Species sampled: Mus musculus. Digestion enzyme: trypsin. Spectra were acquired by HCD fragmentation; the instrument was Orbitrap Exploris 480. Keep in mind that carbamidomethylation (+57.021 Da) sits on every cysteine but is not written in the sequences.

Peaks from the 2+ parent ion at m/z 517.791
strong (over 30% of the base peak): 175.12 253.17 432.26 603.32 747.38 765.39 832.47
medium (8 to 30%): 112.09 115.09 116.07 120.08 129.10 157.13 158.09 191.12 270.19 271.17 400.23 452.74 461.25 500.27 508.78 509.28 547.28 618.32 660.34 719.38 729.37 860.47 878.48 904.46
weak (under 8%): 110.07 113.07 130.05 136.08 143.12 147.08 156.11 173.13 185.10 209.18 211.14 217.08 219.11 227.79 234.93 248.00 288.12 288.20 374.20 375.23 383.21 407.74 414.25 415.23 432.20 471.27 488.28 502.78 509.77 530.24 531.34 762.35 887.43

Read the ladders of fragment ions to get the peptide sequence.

Since the precursor at m/z 517.791 has charge 2+, its neutral mass is 1033.567 Da.

y series, C-terminal residue first, counted from water plus a proton (19.018):
y1 175.12: +156.10 = R
y2 288.20: +113.08 = L/I
y3 375.23: +87.03 = S
y4 432.26: +57.03 = G
y5 547.28: +115.02 = D
y6 618.32: +71.04 = A
y7 765.39: +147.07 = F
What is left from the last y ion to MH+: 269.18 = a gap that may be L/I + R (this step gives no order)

b series, reading in from the N-terminus, initial value a proton (1.007):
b2 270.19: +269.18 = a gap that may be L/I + R (this step gives no order)
b(n) 603.32: +333.13 = a gap that may be F + W, or M(+15.99) + W (this step gives no order)
b(n) 660.34: +57.02 = G
b(n) 747.38: +87.04 = S
b(n) 860.47: +113.09 = L/I
What is left from the last b ion to MH+ less water: 156.09 = R

Partial sequence: <gap 269.18>FADGSLR. Mass does not tell L from I, so L stands for either.

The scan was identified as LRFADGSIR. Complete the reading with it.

- LR: calculated 269.185, observed 269.18
Calculated mass 1033.567 Da; observed 1033.567 Da.

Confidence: high
Labelled peaks:
432.26 → y4
603.32 → b5
765.39 → y7
175.12 → y1
253.17 → b2-NH3
747.38 → b7
832.47 → a8
120.08 → imm. F
618.32 → y6
904.46 → y8-NH3
509.28 → parent-NH3²⁺
719.38 → a7
158.09 → y1-NH3
461.25 → y8²⁺
860.47 → b8
547.28 → y5
729.37 → b7-H2O
452.74 → y8-NH3²⁺
112.09 → imm. R-NH3
508.78 → parent-H2O²⁺
270.19 → b2
191.12 → FA-CO internal
660.34 → b6
271.17 → y2-NH3
400.23 → b3-NH3
288.20 → y2
374.20 → b7²⁺
414.25 → y4-H2O
375.23 → y3
415.23 → y4-NH3
471.27 → b4-NH3
219.11 → FA internal